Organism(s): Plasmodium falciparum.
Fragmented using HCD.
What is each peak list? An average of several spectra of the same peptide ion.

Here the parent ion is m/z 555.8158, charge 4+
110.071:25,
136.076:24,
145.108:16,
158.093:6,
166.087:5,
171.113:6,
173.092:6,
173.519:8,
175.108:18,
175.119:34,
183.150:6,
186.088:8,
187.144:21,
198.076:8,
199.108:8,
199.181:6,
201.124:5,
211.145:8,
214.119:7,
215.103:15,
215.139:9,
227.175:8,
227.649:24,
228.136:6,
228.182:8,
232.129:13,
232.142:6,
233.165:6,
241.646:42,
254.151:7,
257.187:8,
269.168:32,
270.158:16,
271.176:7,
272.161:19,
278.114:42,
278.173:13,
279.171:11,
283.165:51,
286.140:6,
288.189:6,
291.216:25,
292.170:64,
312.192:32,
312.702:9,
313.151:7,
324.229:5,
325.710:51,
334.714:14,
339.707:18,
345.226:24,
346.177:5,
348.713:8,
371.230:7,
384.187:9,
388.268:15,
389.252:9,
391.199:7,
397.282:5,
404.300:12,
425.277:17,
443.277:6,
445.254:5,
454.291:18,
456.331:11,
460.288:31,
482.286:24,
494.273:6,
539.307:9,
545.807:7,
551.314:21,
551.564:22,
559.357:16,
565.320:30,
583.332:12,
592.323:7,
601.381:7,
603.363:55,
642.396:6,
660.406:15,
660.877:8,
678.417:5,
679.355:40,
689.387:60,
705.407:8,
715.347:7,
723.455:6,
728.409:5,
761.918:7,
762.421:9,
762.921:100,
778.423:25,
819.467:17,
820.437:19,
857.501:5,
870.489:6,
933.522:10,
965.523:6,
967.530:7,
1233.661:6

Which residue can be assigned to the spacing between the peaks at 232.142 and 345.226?
Subtraction gives 113.084, which matches the residue mass of leucine or isoleucine (L/I) (113.084).

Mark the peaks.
{"175.119": "y1", "389.252": "y3", "460.288": "y4", "559.357": "y5", "660.406": "y6", "820.437": "y7", "933.522": "y8", "603.363": "y9++", "660.877": "y10++", "689.387": "y11++", "762.921": "y12++", "819.467": "y13++", "232.142": "b1", "345.226": "b2", "482.286": "b3", "241.646": "b3++", "583.332": "b4", "292.170": "b4++", "348.713": "b5++", "158.093": "y1-NH3", "271.176": "y2-NH3", "642.396": "y6-H2O", "565.320": "b4-H2O", "283.165": "b4-H2O++", "339.707": "b5-H2O++", "454.291": "a3", "551.314": "parent-H2O++++", "551.564": "parent-NH3++++", "171.113": "int(VA)", "173.092": "int(AT)", "187.144": "int(TL-CO)", "201.124": "int(TV)", "215.139": "int(TL)", "254.151": "int(TVA-H2O)", "272.161": "int(TVA)", "445.254": "int(GDK(itraq4))", "592.323": "int(FGDK(itraq4))", "110.071": "immonium H", "145.108": "cleaved tag"}

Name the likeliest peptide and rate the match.
(itraq4)-SLHTLFGDK(itraq4)LC(cam)TVATLR
Match probability: 99%

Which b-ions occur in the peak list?
b1, b2, b3, b4 and b5.

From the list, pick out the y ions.
y1, y3, y4, y5, y6, y7, y8, y9, y10, y11, y12 and y13.